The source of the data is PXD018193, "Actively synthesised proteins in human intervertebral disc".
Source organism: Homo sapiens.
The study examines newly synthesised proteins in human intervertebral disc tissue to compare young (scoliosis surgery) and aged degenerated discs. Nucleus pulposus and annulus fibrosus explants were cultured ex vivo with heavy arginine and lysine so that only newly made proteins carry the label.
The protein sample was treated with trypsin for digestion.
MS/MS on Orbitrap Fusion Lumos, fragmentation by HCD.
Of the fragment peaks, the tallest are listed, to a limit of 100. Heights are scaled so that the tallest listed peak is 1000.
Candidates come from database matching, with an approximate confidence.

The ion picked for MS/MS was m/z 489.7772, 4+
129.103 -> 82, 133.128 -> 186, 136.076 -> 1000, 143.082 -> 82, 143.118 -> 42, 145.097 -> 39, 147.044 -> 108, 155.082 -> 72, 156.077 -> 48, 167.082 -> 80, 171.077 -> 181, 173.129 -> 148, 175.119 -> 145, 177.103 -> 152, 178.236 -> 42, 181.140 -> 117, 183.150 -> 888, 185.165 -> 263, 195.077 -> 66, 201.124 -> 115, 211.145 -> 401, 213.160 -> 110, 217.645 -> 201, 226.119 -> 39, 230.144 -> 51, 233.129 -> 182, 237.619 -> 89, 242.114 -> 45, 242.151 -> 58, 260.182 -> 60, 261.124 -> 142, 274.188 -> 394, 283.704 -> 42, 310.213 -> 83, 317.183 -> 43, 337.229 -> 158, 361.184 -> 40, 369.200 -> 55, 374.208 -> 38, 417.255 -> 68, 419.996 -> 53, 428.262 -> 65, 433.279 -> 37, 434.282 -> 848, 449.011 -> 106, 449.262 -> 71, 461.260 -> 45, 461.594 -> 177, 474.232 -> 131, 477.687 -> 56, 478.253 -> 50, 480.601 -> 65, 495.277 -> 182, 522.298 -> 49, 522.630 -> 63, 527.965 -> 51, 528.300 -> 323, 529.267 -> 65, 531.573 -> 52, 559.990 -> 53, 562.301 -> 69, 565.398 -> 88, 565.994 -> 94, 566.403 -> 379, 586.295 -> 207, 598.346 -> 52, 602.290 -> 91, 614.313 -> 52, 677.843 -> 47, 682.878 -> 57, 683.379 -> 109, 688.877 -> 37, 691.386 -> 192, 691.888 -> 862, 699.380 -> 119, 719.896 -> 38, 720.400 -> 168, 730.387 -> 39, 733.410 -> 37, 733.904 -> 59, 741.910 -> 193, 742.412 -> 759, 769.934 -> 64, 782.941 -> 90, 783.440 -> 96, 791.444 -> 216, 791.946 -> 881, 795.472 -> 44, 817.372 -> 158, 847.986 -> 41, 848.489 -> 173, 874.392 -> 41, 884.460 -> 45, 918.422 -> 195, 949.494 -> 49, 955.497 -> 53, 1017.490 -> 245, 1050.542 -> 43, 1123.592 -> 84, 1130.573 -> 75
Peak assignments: [(181.140, "y1 +R[+6.0201]"), (337.229, "y3 +GV"), (434.282, "y4 +P"), (217.645, "y4(2+)"), (566.403, "y5 +K[+4.0251]"), (283.704, "y5(2+)"), (795.472, "y8 +GGD"), (955.497, "y9 +C[+57.0215]"), (478.253, "y9(2+)"), (1123.592, "y11 +PA"), (562.301, "y11(2+)"), (691.888, "y13(2+) +PR[+6.0201]"), (461.594, "y13(3+)"), (742.412, "y14(2+) +T"), (495.277, "y14(3+)"), (791.946, "y15(2+) +V"), (528.300, "y15(3+)"), (848.489, "y16(2+) +I"), (565.994, "y16(3+)"), (598.346, "y17(3+) +P"), (449.011, "y17(4+)"), (261.124, "b2 +YP"), (374.208, "b3 +I"), (417.255, "b7(2+)"), (682.878, "y13-H2O(2+)"), (683.379, "y13-NH3(2+)"), (733.410, "y14-H2O(2+)"), (733.904, "y14-NH3(2+)"), (782.941, "y15-H2O(2+)"), (783.440, "y15-NH3(2+)"), (233.129, "a2"), (155.082, "int(PG)"), (173.129, "int(VT-CO)"), (183.150, "int(PI-CO)"), (185.165, "int(IV-CO)"), (201.124, "int(VT)"), (211.145, "int(PI)"), (213.160, "int(IV)"), (260.182, "int(PR[+6.0201])"), (310.213, "int(PIV)"), (136.076, "imm. Y"), (449.262, "y17(4+) isotope")]
Proposed sequence: YPIVTPR[+6.0201]PAC[+57.0215]GGDK[+4.0251]PGVR[+6.0201]
Confidence: 0.99
Mods: a heavy SILAC label on R7, carbamidomethylation on C10, a SILAC label on K14 and a heavy SILAC label on R18; Theoretical neutral mass: 1955.0752 Da; Precursor error: +2.3 ppm; Explained intensity: 65%; Source protein: Aggrecan core protein (ACAN, P16112); Protein positions: 634-651; Taxon: Homo sapiens